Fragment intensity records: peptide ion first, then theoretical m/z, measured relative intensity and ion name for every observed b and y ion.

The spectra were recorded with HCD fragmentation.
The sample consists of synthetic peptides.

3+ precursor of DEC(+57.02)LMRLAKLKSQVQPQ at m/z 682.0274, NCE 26
147.076 35 y_1
244.129 100 y_2
245.077 4 b_2
372.188 2 y_3
403.170 2 b_6++
405.107 2 b_3
599.315 1 y_5
615.820 2 b_10++
679.868 3 b_11++
723.384 2 b_12++
787.413 3 b_13++
814.442 2 y_7
836.947 11 b_14++
900.503 4 y_15++
900.977 89 b_15++
989.454 4 b_8
1230.633 2 b_10

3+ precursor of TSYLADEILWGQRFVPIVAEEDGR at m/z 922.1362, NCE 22
175.119 1 y_1
189.087 7 b_2
232.140 5 y_2
347.167 1 y_3
352.150 24 b_3
465.234 16 b_4
476.210 1 y_4
493.251 53 y_9++
536.271 10 b_5
542.785 2 y_10++
605.253 3 y_5
651.298 4 b_6
676.290 8 y_6
694.370 7 y_12++
758.399 7 y_13++
767.388 26 b_13++
775.358 9 y_7
780.341 6 b_7
786.910 40 y_14++
840.923 24 b_14++
879.950 35 y_15++
888.442 3 y_8
890.457 32 b_15++
893.425 9 b_8
936.492 24 y_16++
938.983 2 b_16++
985.495 100 y_9
993.034 9 y_17++
1006.509 10 b_9
1057.555 9 y_18++
1084.563 5 y_10
1115.069 29 y_19++
1150.587 43 y_20++
1192.589 6 b_10
1207.129 18 y_21++
1231.632 3 y_11
1249.610 1 b_11
1288.661 7 y_22++
1377.668 1 b_12
1680.838 1 b_14
1779.906 6 b_15

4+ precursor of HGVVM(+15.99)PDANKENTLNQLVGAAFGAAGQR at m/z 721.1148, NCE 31
175.119 8 y_1
195.088 3 b_2
270.634 8 b_5++
294.156 7 b_3
303.178 3 y_2
353.685 10 y_7++
360.199 21 y_3
376.673 6 b_7++
389.204 1 y_8++
393.224 18 b_4
412.192 3 b_8++
431.236 21 y_4
453.233 2 y_10++
470.554 4 b_13+++
502.273 19 y_5
502.767 4 y_11++
508.249 3 b_14+++
533.261 2 b_10++
540.260 41 b_5
546.263 15 b_15+++
559.295 91 y_6
588.949 62 b_16+++
597.782 2 b_11++
626.644 26 b_17+++
654.804 9 b_12++
659.667 8 b_18+++
678.674 6 b_19+++
702.353 3 b_20+++
705.328 19 b_13++
706.363 76 y_7
752.340 5 b_7
761.870 27 b_14++
777.400 41 y_8
818.891 15 b_15++
823.377 6 b_8
848.437 17 y_9
860.427 2 b_26+++
882.920 48 b_16++
905.459 100 y_10
937.420 5 b_9
939.462 21 b_17++
988.997 6 b_18++
1004.527 36 y_11
1017.507 7 b_19++
1053.026 4 b_20++
1088.544 5 b_21++
1117.611 4 y_12

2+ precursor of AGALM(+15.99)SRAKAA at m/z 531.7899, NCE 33
129.066 37 b_2
161.092 52 y_2
200.103 100 b_3
313.187 24 b_4
432.242 64 y_8++
451.747 71 b_9++
467.761 57 y_9++
487.266 97 b_10++
496.271 87 y_10++
603.357 44 y_6
703.356 37 b_7
750.393 67 y_7

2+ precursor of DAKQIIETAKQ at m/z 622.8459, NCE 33
147.076 100 y_1
187.071 15 b_2
275.171 86 y_2
315.166 47 b_3
335.200 4 b_6++
346.208 26 y_3
399.721 5 b_7++
443.225 87 b_4
447.256 31 y_4
450.245 5 b_8++
485.764 1 b_9++
529.814 34 y_9++
549.811 4 b_10++
556.309 60 b_5
565.332 22 y_10++
576.299 33 y_5
669.393 24 b_6
689.383 38 y_6
798.436 14 b_7
802.467 34 y_7
899.483 8 b_8
930.525 26 y_8
970.520 17 b_9
1058.620 3 y_9
1098.615 5 b_10

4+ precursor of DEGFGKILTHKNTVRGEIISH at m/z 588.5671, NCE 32
156.077 100 y_1
243.109 12 y_2
245.077 21 b_2
302.098 11 b_3
464.257 6 y_12+++
563.304 7 y_10++
573.328 8 y_15+++
627.352 10 y_11++
635.034 20 y_17+++
684.057 7 y_18+++
695.881 4 y_12++
703.064 27 y_19+++
703.720 21 b_19+++
732.731 6 b_20+++
746.405 5 y_13++
802.947 10 y_14++
859.489 4 y_15++

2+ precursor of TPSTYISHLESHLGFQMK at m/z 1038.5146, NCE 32
147.113 8 y_1
199.108 24 b_2
278.153 21 y_2
286.140 19 b_3
387.187 24 b_4
406.212 22 y_3
550.251 38 b_5
553.280 25 y_4
610.302 77 y_5
663.335 40 b_6
663.835 10 y_11++
677.325 9 b_12++
707.351 17 y_12++
723.386 48 y_6
733.867 10 b_13++
750.367 11 b_7
762.378 19 b_14++
763.893 10 y_13++
835.912 17 b_15++
845.424 15 y_14++
860.445 36 y_7
887.426 21 b_8
895.948 21 y_15++
899.942 44 b_16++
939.464 23 y_16++
947.477 47 y_8
965.462 10 b_17++
987.991 27 y_17++
1000.510 22 b_9
1076.519 46 y_9
1129.552 21 b_10
1189.603 50 y_10
1216.584 10 b_11
1326.662 50 y_11
1353.643 14 b_12
1413.694 100 y_12
1466.727 11 b_13
1523.749 7 b_14
1526.778 33 y_13
1670.817 8 b_15
1689.842 14 y_14
1790.889 2 y_15
1877.921 7 y_16

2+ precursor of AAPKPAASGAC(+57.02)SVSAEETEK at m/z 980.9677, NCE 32
147.113 16 y_1
240.134 11 b_3
276.155 19 y_2
377.203 10 y_3
465.282 19 b_5
506.246 11 y_4
635.288 11 y_5
793.357 28 y_7
797.357 73 y_16++
909.931 85 y_18++
979.458 9 y_9
1139.489 10 y_10
1210.526 7 y_11
1267.547 20 y_12
1354.579 26 y_13
1425.616 16 y_14
1496.653 8 y_15
1593.706 100 y_16

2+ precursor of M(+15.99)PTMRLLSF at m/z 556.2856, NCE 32
166.086 100 y_1
245.095 30 b_2
253.118 54 y_2
373.688 10 b_6++
473.746 8 b_8++
482.768 14 y_8++
635.388 9 y_5
746.369 7 b_6
766.428 29 y_6
859.453 20 b_7
867.476 47 y_7
946.485 13 b_8
964.528 51 y_8

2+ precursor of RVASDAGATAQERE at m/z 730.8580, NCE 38
148.060 5 y_1
256.177 6 b_2
304.162 33 y_2
327.214 4 b_3
364.688 4 b_8++
414.246 6 b_4
415.212 8 b_9++
431.207 1 y_8++
433.204 7 y_3
450.730 2 b_10++
529.273 100 b_5
561.263 4 y_4
600.310 9 b_6
632.300 6 y_5
657.331 37 b_7
728.369 25 b_8
733.348 8 y_6
804.385 7 y_7
829.416 17 b_9
861.406 14 y_8
900.453 21 b_10
932.443 76 y_9
1028.512 13 b_11
1047.470 8 y_10
1134.502 11 y_11
1157.555 12 b_12
1205.539 21 y_12
1304.608 12 y_13

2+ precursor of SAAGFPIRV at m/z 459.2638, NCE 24
118.086 1 y_1
159.076 43 b_2
230.114 16 b_3
242.666 5 y_4++
274.187 2 y_2
287.135 10 b_4
316.200 7 y_5++
380.229 8 y_7++
387.271 2 y_3
400.724 2 b_8++
415.748 1 y_8++
434.203 10 b_5
484.324 100 y_4
631.393 19 y_5
688.414 56 y_6
759.451 65 y_7
830.488 1 y_8

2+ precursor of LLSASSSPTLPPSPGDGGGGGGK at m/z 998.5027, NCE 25
227.175 1 b_2
314.207 1 b_3
385.245 1 b_4
472.277 1 b_5
489.242 2 y_7
520.244 1 y_13++
559.309 1 b_6
646.341 4 b_7
675.836 2 y_16++
719.352 1 y_17++
743.393 1 b_8
758.343 9 y_10
806.384 1 y_19++
841.903 1 y_20++
844.441 3 b_9
845.375 2 y_11
885.419 2 y_21++
942.428 4 y_12
957.525 15 b_10
1039.480 100 y_13
1152.564 3 y_14
1238.663 2 b_13
1350.665 20 y_16
1437.697 4 y_17
1524.729 3 y_18
1611.761 1 y_19